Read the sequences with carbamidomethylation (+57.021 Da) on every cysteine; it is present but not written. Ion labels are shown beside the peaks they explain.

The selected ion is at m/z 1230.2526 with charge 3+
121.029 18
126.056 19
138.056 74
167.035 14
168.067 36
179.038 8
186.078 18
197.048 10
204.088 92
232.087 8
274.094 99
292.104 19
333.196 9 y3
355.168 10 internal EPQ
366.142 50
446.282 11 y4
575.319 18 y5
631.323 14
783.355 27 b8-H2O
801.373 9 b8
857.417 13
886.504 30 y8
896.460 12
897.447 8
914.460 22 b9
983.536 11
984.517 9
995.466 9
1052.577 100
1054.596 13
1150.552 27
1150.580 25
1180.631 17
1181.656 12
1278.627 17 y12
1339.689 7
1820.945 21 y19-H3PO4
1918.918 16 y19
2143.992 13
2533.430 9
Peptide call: EGSLGDELLPLGYAEPEPQEGASAGAPS[+79.9663]PTLELASR, probability 0.60; else none of these, probability 0.40

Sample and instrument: The sample is from Mus musculus. The digest was prepared with trypsin. Acquisition instrument: Q Exactive HF.